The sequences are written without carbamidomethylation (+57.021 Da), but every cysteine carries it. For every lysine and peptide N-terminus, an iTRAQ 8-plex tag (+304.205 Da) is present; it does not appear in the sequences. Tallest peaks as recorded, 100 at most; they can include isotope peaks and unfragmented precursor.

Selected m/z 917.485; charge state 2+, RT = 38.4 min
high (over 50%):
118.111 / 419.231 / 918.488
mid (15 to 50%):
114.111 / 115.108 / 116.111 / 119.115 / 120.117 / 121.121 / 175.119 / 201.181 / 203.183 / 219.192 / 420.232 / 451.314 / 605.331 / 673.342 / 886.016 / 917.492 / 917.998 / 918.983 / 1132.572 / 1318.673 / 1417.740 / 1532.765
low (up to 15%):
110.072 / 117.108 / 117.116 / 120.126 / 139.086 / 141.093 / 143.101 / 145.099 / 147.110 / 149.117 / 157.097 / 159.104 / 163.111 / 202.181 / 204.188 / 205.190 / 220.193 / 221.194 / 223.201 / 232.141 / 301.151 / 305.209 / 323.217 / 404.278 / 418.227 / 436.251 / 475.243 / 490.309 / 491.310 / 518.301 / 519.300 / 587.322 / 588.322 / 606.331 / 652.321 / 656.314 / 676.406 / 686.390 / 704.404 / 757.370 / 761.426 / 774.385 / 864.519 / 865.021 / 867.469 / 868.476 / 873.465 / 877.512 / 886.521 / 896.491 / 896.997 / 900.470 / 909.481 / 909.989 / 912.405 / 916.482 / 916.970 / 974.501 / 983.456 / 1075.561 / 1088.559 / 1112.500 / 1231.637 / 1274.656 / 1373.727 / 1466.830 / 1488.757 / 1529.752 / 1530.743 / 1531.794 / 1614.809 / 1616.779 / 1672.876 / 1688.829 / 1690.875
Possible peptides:
#1 MSEMEAESLAK [very likely]
PTMs: only the fixed ones
Calculated mass: 1832.9473 Da
Intensity explained: 28%
Bond coverage: 6 of 10
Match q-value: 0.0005
Protein match: Putative formin-like protein (C7M84_003387, A0A3R7SVX8)
Position in protein: 458-468
Species: Penaeus vannamei
Stretches of unproven order: S2-E3, M4-E5, S8-A10
Assignments: 114.11: reporter ion, 115.11: reporter ion, 116.11: reporter ion, 117.11: reporter ion, 117.12: reporter ion, 118.11: reporter ion, 119.12: reporter ion, 120.12: reporter ion, 121.12: reporter ion, 436.25: b1+, 451.31: y1+, 652.32: b3+, 912.41: b5+, 983.46: b6+, 1112.50: b7+

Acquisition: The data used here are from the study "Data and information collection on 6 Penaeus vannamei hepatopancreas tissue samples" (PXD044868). Taxon: Penaeus vannamei. Enzyme used for proteolysis: trypsin. Acquisition instrument: Q Exactive HF.